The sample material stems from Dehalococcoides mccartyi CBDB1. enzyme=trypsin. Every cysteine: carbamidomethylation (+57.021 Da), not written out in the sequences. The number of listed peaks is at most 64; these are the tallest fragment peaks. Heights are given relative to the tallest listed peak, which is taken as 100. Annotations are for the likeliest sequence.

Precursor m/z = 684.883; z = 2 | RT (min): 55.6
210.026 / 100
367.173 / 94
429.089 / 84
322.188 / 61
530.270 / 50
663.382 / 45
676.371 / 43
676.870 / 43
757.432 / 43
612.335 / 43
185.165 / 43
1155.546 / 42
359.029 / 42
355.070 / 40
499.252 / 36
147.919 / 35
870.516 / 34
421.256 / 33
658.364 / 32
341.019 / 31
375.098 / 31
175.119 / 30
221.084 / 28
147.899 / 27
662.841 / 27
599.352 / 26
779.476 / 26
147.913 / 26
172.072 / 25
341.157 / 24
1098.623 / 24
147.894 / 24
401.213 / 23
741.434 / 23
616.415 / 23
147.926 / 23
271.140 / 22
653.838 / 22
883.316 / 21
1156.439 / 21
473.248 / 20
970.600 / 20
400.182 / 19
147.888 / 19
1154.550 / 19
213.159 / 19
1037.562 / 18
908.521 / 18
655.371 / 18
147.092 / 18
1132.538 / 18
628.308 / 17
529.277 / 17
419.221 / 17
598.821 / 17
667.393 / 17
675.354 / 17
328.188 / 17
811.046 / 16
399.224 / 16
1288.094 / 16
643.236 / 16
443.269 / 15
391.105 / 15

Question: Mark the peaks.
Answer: 175.119 -> y1; 473.248 -> y5; 530.270 -> y6; 658.364 -> y7; 757.432 -> y8; 870.516 -> y9; 1098.623 -> y11; 599.352 -> y12++; 172.072 -> b1; 271.140 -> b2; 400.182 -> b3; 499.252 -> b4; 612.335 -> b5; 676.371 -> precursor-NH3++; 328.188 -> int VEV; 676.870 -> precursor-NH3++ 13C

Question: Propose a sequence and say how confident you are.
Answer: [Carbamyl]-QVEVLVKGPGSGR
Chance of being right: 90%

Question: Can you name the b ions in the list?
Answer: b1, b2, b3, b4 and b5.

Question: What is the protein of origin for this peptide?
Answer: Small ribosomal subunit protein uS11 (rpsK, Q3ZZP8), residues 82 to 94.

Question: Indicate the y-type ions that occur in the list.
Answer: y1, y5, y6, y7, y8, y9, y11 and y12.